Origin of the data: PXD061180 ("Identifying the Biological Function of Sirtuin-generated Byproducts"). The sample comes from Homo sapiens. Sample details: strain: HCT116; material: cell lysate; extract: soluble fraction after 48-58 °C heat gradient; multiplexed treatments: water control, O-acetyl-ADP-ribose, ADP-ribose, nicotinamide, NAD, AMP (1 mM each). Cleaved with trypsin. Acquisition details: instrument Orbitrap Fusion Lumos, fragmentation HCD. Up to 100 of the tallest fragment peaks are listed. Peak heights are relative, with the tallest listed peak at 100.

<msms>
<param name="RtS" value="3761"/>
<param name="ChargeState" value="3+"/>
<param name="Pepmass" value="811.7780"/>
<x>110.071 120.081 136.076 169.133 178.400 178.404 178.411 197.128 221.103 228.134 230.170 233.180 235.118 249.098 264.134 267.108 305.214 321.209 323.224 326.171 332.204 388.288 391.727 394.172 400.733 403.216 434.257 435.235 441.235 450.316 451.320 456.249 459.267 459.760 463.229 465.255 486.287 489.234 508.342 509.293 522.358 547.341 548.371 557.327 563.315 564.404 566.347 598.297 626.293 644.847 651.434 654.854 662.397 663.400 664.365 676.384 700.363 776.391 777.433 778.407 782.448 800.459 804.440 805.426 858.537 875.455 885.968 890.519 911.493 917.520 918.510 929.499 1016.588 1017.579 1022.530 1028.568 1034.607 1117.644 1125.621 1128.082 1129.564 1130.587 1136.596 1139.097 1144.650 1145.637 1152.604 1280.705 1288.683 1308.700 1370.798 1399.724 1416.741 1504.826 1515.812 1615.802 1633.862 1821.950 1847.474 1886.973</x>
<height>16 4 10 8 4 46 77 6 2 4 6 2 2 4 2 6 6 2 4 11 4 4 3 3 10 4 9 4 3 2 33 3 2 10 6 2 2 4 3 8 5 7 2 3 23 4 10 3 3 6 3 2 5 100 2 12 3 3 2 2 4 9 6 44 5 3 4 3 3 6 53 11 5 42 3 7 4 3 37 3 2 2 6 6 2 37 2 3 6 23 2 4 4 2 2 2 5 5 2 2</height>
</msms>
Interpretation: (+304.21)-ELQ(+0.98)ELVQYPVEHPDK(+304.21)
Reliability: very strong, 99%
Other contenders: n/a
Elemental formula: C98[13C]14H175N21[15N]4O34 | Theoretical neutral mass: 2432.3084 Da | Error: +1.5 ppm | Share of listed intensity explained: 67% | Backbone bonds with an ion: 14 of 14 | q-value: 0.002 | Observed mass: 2432.312 Da
Labelled peaks:
mz,ion
110.071,imm(H)
136.076,imm(Y)
169.133,int. PV-CO
197.128,int. PV
228.134,int. VQ
235.118,int. HP
249.098,int. EH-H2O
267.108,int. EH
305.214,intact tag
326.171,int. PVE
332.204,y3++
391.727,y4-H2O++
400.733,y4++
434.257,b1
451.320,y1
456.249,y5-H2O++
463.229,int. PVEH
465.255,y5++
489.234,int. YPVE
547.341,b2
563.315,y7++
566.347,y2
644.847,y8++
663.400,y3
676.384,b3
700.363,y9-NH3++
777.433,a4
782.448,y4-H2O
800.459,y4
805.426,b4
885.968,b12++
890.519,a5
911.493,y5-H2O
918.510,b5
929.499,y5
1017.579,b6
1028.568,y6
1117.644,a7
1125.621,y7
1145.637,b7
1280.705,a8
1288.683,y8
1308.700,b8
1399.724,y9-NH3
1416.741,y9
1504.826,b10
1515.812,y10
1633.862,b11
1886.973,y13